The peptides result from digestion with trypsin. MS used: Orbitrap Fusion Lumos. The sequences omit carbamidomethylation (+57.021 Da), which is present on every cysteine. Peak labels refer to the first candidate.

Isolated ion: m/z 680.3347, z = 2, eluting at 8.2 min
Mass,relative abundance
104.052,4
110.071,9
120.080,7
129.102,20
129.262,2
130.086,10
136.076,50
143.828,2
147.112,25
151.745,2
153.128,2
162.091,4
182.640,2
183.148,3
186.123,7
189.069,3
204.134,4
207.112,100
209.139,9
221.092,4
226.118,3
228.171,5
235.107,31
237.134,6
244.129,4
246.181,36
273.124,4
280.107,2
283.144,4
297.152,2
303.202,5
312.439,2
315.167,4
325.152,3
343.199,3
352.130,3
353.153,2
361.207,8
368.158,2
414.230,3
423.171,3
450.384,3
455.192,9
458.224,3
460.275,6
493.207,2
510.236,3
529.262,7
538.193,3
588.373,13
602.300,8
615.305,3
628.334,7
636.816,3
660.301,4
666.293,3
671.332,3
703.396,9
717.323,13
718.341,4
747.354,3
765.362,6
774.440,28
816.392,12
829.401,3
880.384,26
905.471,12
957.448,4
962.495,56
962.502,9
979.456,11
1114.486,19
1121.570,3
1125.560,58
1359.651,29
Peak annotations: y1 (147.112) | y2 (246.181) | y3 (361.207) | y4 (460.275) | y5 (588.373) | y6 (703.396) | y7 (774.440) | y8 (905.471) | y9 (962.495) | y10 (1125.560) | y11++ (636.816) | b2 (235.107) | b4 (455.192) | b10 (1114.486) | y1-H2O (129.102) | y1-NH3 (130.086) | y2-H2O (228.171) | y3-H2O (343.199) | a2 (207.112) | prec-H2O++ (671.332) | prec (1359.651) | int(GM) (189.069) | int(YG) (221.092) | int(DK) (244.129) | int(ADK) (315.167) | int(YGM) (352.130) | int(FYG) (368.158) | int(ADKV) (414.230) | int(YGMA) (423.171) | int(DKVD) (458.224) | M immonium (104.052) | F immonium (120.080) | Y immonium (136.076)
Sequence: SFYGMADKVDVK [confident]
Formula: C61H94N14O19S
Mass error: +0.6 ppm
Explained intensity: 73%
Bonds covered: 11 of 11
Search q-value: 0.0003
Precursor neutral mass: 1358.655 Da
Order not fixed by the main ion series: none